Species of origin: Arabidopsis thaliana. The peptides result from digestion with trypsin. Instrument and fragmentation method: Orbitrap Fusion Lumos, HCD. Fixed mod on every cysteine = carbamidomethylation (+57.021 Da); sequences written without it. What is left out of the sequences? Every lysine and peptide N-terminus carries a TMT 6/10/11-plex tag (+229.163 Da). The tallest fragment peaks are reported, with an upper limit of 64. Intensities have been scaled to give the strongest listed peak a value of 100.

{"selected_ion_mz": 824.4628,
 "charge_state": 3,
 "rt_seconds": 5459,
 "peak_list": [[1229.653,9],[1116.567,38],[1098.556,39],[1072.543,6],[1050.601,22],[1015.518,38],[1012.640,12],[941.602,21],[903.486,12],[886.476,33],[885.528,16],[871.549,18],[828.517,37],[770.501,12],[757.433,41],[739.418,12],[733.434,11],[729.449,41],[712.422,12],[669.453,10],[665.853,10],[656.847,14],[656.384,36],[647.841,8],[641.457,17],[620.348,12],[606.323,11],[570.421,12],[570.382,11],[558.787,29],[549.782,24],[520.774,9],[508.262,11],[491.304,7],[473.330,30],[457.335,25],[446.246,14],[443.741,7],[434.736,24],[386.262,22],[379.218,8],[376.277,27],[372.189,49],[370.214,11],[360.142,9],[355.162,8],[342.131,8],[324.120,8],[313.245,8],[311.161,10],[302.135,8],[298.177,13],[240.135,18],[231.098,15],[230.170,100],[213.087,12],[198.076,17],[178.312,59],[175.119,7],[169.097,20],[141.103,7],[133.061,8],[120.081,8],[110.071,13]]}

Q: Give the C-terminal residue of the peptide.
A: N, asparagine.

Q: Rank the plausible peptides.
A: DTPLTEETITEAIVKPAAN - 99%

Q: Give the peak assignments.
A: 133.061 (y1), 372.189 (y4), 729.449 (y5), 828.517 (y6), 941.602 (y7), 1012.640 (y8), 446.246 (b2), 656.384 (b4), 757.433 (b5), 886.476 (b6), 1015.518 (b7), 1116.567 (b8), 1229.653 (b9), 1050.601 (b15^2), 355.162 (y4-NH3), 712.422 (y5-NH3), 739.418 (b5-H2O), 1098.556 (b8-H2O), 240.135 (internal-PAA), 302.135 (internal-TEA), 342.131 (internal-TEE-H2O), 360.142 (internal-TEE), 570.421 (internal-IVK), 641.457 (internal-AIVK), 230.170 (whole tag)

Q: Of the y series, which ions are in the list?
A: y1, y4, y5, y6, y7 and y8.

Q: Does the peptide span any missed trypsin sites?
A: No.